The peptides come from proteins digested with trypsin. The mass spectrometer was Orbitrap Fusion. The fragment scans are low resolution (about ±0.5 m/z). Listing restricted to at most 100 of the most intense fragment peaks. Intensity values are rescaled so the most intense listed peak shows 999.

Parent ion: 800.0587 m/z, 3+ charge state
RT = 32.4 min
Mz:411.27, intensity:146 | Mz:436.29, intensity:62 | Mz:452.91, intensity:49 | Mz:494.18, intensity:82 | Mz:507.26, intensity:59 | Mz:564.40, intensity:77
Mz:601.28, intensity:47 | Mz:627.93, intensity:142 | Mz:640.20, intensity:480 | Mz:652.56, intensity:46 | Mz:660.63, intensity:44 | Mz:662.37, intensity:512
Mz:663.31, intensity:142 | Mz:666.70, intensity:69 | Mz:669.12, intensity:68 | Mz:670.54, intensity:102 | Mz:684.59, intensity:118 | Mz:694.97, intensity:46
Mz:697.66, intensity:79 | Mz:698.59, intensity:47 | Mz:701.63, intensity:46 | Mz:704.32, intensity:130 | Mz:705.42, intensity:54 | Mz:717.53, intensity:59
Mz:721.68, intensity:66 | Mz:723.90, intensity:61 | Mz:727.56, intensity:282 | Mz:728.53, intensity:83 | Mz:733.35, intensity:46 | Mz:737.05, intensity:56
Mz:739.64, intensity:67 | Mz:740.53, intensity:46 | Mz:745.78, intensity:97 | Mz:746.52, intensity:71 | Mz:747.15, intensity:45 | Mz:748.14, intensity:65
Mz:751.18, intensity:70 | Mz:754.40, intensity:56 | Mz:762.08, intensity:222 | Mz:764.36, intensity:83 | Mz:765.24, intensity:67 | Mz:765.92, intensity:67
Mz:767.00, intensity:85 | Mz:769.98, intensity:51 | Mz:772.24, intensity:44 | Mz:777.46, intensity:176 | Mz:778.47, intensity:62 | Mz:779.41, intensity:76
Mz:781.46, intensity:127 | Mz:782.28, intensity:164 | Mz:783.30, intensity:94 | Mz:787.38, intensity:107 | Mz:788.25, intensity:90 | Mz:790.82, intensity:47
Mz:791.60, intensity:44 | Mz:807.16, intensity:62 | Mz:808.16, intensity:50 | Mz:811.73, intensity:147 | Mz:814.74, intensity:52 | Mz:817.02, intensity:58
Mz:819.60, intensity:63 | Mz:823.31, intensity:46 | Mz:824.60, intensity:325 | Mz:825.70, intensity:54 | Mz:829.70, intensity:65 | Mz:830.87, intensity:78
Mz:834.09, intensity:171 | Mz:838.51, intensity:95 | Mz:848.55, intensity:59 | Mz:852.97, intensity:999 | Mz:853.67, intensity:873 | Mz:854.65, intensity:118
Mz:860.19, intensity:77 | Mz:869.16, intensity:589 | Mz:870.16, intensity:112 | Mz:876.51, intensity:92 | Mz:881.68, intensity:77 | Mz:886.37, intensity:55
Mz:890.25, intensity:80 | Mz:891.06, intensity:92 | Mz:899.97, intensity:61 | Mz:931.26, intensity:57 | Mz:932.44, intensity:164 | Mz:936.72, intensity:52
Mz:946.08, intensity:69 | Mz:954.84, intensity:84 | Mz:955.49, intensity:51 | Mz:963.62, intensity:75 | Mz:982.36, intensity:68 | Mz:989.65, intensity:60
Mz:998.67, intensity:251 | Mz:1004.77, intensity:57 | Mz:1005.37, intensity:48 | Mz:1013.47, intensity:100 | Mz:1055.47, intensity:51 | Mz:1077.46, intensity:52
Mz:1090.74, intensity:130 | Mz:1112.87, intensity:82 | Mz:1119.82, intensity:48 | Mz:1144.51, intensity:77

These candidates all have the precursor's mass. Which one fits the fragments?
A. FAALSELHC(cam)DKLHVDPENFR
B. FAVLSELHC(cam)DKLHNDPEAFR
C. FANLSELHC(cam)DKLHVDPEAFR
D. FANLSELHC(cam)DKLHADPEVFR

A
b and y ions matched: 20 for A, 7 for B, 6 for C and 8 for D.

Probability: 99%
Labelled peaks: y3+ (436.29), y5+ (662.37), y6+ (777.46), y7+ (876.51), y8+ (1013.47), y13++ (834.09), y15++ (954.84), y16++ (998.67), y18++ (1090.74), y18+++ (727.56), b10+ (1144.51), b13++ (762.08), b14++ (811.73), b15++ (869.16), b19++ (1112.87), y10++ or b11-H2O++ (627.93), y5+ iso1 (663.31), y6+ iso1 (778.47)